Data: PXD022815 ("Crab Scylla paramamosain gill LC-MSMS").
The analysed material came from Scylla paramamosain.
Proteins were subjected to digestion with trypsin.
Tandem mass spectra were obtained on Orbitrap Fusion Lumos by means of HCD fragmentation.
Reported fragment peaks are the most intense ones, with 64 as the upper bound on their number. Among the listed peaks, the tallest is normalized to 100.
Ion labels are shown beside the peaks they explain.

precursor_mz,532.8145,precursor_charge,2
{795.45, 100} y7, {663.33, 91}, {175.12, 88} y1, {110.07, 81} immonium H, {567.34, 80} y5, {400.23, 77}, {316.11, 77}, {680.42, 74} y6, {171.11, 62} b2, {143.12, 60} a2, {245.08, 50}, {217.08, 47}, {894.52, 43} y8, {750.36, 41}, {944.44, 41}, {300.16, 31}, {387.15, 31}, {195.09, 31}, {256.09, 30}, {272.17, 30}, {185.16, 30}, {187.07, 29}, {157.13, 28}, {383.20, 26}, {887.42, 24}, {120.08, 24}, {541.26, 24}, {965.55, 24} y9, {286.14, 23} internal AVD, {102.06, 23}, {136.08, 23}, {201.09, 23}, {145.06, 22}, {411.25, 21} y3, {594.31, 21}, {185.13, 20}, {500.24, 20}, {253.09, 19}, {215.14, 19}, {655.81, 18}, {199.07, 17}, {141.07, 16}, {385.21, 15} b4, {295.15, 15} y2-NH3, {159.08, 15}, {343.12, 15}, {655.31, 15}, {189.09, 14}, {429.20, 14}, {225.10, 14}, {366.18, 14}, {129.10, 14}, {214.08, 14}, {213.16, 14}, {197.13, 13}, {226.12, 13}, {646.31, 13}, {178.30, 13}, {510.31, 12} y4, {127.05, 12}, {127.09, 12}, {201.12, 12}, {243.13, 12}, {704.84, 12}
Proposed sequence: VAVDLGVVHR
Assignment confidence: 0.99
Modified residues: none | Formula: C47H81N15O13 | Monoisotopic mass: 1063.6138 Da | Intensity explained: 36% | Cleavages seen: 8 of 9 | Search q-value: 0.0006 | From protein: Uncharacterized protein (O3P69_007592, A0AAW0V0L1) | Species: Scylla paramamosain